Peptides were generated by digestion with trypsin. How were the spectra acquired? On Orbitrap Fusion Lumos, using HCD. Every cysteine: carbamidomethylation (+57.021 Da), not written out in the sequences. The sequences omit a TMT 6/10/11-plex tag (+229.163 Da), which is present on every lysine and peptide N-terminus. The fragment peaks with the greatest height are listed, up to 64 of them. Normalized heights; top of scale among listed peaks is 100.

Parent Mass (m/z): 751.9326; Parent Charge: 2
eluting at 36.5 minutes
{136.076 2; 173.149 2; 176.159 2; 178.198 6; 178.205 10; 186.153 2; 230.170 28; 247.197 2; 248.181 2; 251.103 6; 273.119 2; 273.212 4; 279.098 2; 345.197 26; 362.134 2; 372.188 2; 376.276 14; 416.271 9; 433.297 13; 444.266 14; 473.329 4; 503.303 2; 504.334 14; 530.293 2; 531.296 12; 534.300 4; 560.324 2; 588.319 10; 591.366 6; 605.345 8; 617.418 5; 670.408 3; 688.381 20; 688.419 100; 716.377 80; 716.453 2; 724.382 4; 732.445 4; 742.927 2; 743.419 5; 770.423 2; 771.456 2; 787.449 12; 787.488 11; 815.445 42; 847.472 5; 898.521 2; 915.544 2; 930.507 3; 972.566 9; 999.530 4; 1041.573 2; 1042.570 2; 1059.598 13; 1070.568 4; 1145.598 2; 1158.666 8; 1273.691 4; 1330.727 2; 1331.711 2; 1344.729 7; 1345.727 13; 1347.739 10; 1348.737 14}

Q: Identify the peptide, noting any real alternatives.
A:
* DVSGQVPSAGK	secure, 99%

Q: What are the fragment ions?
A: cleaved tag = 230.170 | internal SGQ = 273.119 | b1 = 345.197 | internal VSGQ = 372.188 | y1 = 376.276 | a2 = 416.271 | y2 = 433.297 | b2 = 444.266 | a3 = 503.303 | y3 = 504.334 | b3 = 531.296 | a4 = 560.324 | b4 = 588.319 | y4 = 591.366 | y5-H2O = 670.408 | a5 = 688.381 | y5 = 688.419 | b5 = 716.377 | precursor-H2O++ = 742.927 | precursor-NH3++ = 743.419 | a6 = 787.449 | y6 = 787.488 | b6 = 815.445 | y7-NH3 = 898.521 | y7 = 915.544 | y8 = 972.566 | b8 = 999.530 | y9-NH3 = 1042.570 | y9 = 1059.598 | b9 = 1070.568 | y10 = 1158.666

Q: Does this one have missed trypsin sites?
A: The peptide contains none.

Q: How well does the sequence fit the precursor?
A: The theoretical m/z is 751.9326, which gives an error of 0.0 ppm.

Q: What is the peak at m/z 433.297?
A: The ion observed at m/z 433.297 is y2. It represents the last 2 residues (GK), charge 1+.

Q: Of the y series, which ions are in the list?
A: y1, y2, y3, y4, y5, y6, y7, y8, y9 and y10.